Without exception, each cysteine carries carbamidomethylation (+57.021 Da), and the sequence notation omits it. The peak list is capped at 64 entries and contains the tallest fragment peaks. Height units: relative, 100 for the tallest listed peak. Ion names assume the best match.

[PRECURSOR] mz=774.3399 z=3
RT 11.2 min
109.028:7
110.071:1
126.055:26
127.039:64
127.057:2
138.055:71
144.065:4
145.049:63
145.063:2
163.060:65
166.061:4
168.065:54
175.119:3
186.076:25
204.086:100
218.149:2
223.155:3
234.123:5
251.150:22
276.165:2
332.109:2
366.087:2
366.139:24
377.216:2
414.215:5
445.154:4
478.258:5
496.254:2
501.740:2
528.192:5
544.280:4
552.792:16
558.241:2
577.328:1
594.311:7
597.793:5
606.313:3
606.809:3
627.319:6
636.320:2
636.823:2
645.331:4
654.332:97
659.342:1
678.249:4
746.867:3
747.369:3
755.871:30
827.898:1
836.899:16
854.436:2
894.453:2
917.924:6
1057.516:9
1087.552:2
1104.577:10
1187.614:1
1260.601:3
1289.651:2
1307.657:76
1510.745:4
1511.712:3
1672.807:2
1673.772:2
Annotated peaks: y1 (175.12) | y2 (276.17) | y3 (377.22) | y4 (478.26) | y5 (577.33) | y7 (854.44) | y8^2+ (496.25) | b2 (251.15) | b3 (414.22) | b5 (627.32) | a2 (223.16) | HexNAc fragment (138.06) | HexNAc fragment (144.07) | HexNAc-2H2O (168.07) | HexNAc-H2O (186.08) | HexNAc (204.09) | HexHexNAc (366.14) | Hex2HexNAc (528.19) | Y0^2+ (552.79) | Y1^2+ (654.33) | Y2^2+ (755.87) | Y3^2+ (836.90) | Y4^2+ (917.92) | Y0 (1104.58) | Y1 (1307.66) | Y2 (1510.75) | Y3 (1672.81) | imm H (110.07)
Peptide: LHYN[+1216.4229]VTTTR
Posterior probability: 90%
Mods: an N-glycan of composition HexNAc2Hex5 on N4
Elemental formula: C94H153N17O50
Monoisotopic mass: 2319.9952 Da
Precursor mass error: +1.1 ppm
Bonds covered: 8 of 8
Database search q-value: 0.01
From protein: Maternal embryonic leucine zipper kinase (MELK, Q14680)
Observed mass: 2319.998 Da

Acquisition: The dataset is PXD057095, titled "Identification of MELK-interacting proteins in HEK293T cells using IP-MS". Sample: Homo sapiens. Experimental condition: strain: HEK293T; material: cell lysate; extract: anti-FLAG immunoprecipitate, 3×FLAG peptide eluate; time: 48 h after transfection. Digestion was done with trypsin. Instrument used: Q Exactive HF. Fragmentation used: HCD.